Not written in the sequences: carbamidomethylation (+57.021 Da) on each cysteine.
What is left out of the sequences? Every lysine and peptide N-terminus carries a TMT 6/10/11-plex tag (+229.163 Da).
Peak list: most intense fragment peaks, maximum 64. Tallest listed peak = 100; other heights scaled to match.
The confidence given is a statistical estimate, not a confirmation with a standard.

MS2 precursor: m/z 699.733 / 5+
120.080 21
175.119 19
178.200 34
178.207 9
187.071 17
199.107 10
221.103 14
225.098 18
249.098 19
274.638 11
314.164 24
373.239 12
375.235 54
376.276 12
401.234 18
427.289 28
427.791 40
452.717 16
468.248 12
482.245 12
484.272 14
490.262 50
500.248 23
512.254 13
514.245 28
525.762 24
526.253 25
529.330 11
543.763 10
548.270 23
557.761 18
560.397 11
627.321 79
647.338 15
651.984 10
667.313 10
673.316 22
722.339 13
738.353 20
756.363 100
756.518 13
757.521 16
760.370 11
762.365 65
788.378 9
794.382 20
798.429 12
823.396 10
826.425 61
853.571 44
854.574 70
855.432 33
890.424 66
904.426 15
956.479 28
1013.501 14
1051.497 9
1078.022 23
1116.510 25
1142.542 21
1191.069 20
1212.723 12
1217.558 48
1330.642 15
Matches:
1. GNM[Oxidation]VDQHSPEEGTRPHFITCTVEHDSIR, very strong, 99%
Modified residues: oxidation on M3
Elemental formula: C143[13C]4H229N44[15N]O50S2
Calculated monoisotopic mass: 3493.6306 Da
Matched intensity: 64%
Cleavages seen: 21 of 27
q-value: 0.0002
From protein: Selenocysteine lyase (Scly, Q9JLI6)
Position in protein: 110-137
Taxon: Mus musculus
Residues the ladder does not order: G1-N2, G12-H16, S26-I27
Ions assigned: {"y6": 756.363, "y5": 627.321, "b6": 890.424, "b5": 762.365, "b6-CH4SO": 826.425, "y3": 375.235, "y4": 490.262, "y10": 1217.558, "y7": 855.432, "y8": 956.479, "b7(2+)": 514.245, "y9": 1116.510, "y5(2+)": 314.164, "b3": 548.270, "y18(2+)": 1078.022, "b16(3+)": 673.316, "immonium F": 120.080, "y19(2+)": 1142.542, "y6-H2O": 738.353, "y20(2+)": 1191.069, "y20(3+)": 794.382, "y1": 175.119, "internal HS": 225.098, "b2": 401.234, "b8(2+)": 557.761, "internal EG": 187.071, "y11": 1330.642, "b4": 647.338, "b3-CH4SO": 484.272, "y17(2+)": 1013.501, "b17(3+)": 722.339, "a2": 373.239, "y21(3+)": 823.396}

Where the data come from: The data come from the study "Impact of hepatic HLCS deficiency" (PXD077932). Sample: Mus musculus. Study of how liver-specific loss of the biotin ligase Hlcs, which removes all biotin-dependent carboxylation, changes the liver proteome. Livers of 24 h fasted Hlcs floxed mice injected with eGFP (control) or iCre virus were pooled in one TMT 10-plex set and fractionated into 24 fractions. Sample details: run type: fraction series; material: liver; genotype: Hlcs floxed; time: 24 h fasted; tmt mix: eGFP-injected control and iCre-injected Hlcs liver knockout; fraction: 24. The enzyme used for digestion was trypsin. Spectra from Orbitrap Fusion Lumos, fragmentation method HCD.